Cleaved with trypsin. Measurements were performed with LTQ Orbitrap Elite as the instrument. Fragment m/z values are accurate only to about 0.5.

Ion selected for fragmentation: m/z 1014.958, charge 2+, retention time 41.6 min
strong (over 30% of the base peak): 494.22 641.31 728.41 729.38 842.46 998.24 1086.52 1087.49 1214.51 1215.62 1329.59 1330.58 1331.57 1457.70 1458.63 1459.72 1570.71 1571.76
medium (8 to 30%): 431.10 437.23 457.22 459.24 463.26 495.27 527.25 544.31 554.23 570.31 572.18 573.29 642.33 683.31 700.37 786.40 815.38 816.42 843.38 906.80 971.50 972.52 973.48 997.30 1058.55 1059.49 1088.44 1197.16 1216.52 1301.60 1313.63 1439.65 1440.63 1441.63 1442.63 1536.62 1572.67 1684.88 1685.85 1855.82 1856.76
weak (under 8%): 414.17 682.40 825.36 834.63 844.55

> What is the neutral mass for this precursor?
2027.901 Da, i.e. (m/z − 1.00728) × 2.

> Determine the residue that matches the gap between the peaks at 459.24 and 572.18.
The distance between the peaks is 112.94, which fits the residue mass of leucine or isoleucine (L/I), 113.08.

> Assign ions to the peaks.
y3 +YVR = 437.23 | y4 +G = 494.22 | y5 +F = 641.31 | y6 +S = 728.41 | y7 +N = 842.46 | y8 +E = 971.50 | y9 +D = 1086.52 | y10 +Q = 1214.51 | y11 +D = 1329.59 | y12 +Q = 1457.70 | y13 +L = 1570.71 | b5 = 459.24 | b6 +L = 572.18 | b7 +Q = 700.37 | b8 +D = 815.38 | b10 +QD = 1058.55 | b12 +EN = 1301.60 | y7-NH3 = 825.36 | y12-H2O = 1439.65 | y12-NH3 = 1440.63 | b6-H2O = 554.23 | b7-H2O = 682.40 | b7-NH3 = 683.31 | a6 = 544.31 | y4 isotope = 495.27 | b6 isotope = 573.29 | y5 isotope = 642.33 | b8 isotope = 816.42 | y7 isotope = 843.38 | y8 isotope = 972.52 | b10 isotope = 1059.49

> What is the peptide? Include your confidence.
GC(cam)GALLQDQDENSFGYVR
Est. probability: 99%